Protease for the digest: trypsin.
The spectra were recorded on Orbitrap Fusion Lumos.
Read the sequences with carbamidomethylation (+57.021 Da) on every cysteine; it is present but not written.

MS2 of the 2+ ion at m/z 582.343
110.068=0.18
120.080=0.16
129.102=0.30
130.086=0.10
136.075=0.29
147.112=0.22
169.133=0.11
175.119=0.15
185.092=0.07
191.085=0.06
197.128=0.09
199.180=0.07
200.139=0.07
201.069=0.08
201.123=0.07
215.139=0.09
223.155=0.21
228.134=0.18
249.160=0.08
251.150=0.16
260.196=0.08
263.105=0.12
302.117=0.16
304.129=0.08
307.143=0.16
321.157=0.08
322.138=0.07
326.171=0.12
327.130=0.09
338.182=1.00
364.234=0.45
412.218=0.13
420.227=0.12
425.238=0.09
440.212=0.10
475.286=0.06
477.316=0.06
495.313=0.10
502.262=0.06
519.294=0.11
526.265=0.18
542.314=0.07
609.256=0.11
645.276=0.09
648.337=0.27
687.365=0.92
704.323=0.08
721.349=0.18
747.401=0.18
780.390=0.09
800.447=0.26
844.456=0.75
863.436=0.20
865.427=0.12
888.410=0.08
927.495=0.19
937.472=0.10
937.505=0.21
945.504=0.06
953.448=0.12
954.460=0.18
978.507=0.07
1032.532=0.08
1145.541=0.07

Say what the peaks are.
m/z 129.102: y1-H2O
m/z 130.086: y1-NH3
m/z 147.112: y1
m/z 199.180: a2
m/z 326.171: int IPD
m/z 327.130: int PDN
m/z 364.234: b3
m/z 440.212: int IPDN
m/z 475.286: y4
m/z 477.316: b4
m/z 687.365: y6
m/z 800.447: y7
m/z 937.505: y8

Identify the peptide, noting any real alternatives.
LLHIPDNLTK
Conf.: very high
Other contenders: none close
Further peaks fit a co-eluting peptide: MSTPVEVLCK/2 at m/z 582.29, with y2 307.143, y3 420.227, y4 519.294, y5 648.337, y6 747.401, y7 844.456, y8 945.504, y9 1032.532